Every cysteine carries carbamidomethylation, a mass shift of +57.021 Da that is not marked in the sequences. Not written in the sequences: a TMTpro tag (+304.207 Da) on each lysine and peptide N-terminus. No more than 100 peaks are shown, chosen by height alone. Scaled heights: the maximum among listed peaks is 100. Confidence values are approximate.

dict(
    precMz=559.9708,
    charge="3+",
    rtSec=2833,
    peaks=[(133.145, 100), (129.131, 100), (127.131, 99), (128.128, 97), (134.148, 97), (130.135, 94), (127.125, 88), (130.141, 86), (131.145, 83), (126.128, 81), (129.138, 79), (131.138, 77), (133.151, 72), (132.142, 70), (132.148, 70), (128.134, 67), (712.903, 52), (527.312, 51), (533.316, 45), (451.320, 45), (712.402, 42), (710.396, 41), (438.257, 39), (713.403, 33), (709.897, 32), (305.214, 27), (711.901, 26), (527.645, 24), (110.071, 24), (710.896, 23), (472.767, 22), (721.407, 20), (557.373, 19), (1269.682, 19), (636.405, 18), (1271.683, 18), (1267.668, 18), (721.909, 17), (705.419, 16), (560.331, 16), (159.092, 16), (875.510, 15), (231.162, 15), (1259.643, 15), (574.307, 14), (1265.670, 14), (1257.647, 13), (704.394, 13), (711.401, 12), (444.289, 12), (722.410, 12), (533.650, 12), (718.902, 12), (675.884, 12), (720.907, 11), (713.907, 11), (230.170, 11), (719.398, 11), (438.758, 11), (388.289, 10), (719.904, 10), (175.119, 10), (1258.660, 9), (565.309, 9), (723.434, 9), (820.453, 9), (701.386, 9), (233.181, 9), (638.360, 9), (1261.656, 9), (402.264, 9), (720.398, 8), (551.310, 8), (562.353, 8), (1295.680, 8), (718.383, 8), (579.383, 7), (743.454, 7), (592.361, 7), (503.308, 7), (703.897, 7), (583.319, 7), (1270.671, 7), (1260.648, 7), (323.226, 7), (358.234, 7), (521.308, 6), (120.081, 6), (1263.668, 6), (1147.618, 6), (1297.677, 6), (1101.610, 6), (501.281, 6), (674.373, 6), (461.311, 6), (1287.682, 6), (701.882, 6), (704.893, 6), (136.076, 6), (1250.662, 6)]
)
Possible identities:
- RLWDS[Phospho]GQK (prob. 99%)
PTMs: phosphorylation on S5
Calculated mass: 1676.8897 Da
Precursor error: +0.5 ppm
Intensity explained: 67%
Bonds covered: 5 of 7
Source protein: Nucleus accumbens-associated protein 1 (NACC1, Q96RE7)
Residues: 184-191
Organism: Homo sapiens
Neutral mass: 1676.891 Da
Fragment annotation:
133.145 → reporter ion
129.131 → reporter ion
127.131 → reporter ion
128.128 → reporter ion
134.148 → reporter ion
130.135 → reporter ion
127.125 → reporter ion
130.141 → reporter ion
131.145 → reporter ion
126.128 → reporter ion
129.138 → reporter ion
131.138 → reporter ion
133.151 → reporter ion
132.142 → reporter ion
132.148 → reporter ion
128.134 → reporter ion
527.312 → parent-H3PO4+++
451.320 → y1
438.257 → b4++
305.214 → whole tag
527.645 → parent-H3PO4+++ 13C
472.767 → b5-H3PO4++
557.373 → b2-NH3
636.405 → y3
705.419 → y4-H3PO4
159.092 → W immonium
875.510 → b4
231.162 → b1++
438.758 → b4++ 13C
565.309 → b7-H3PO4++
820.453 → y5-H3PO4
562.353 → y2-NH3
579.383 → y2
743.454 → b3-NH3
501.281 → b6-H3PO4++
461.311 → b1

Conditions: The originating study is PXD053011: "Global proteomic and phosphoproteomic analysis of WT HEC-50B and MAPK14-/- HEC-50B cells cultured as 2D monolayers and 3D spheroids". The material is from Homo sapiens. Recorded for this sample: strain: HEC-50B; material: cells; time: 12 days culture; extract: phosphopeptides (Fe-NTA enrichment); mixed conditions: wild type and MAPK14 knockout, 2D monolayer and 3D spheroid; fraction: 3. Proteins were subjected to digestion with trypsin. Fragmentation by HCD; spectra measured on Orbitrap Exploris 480.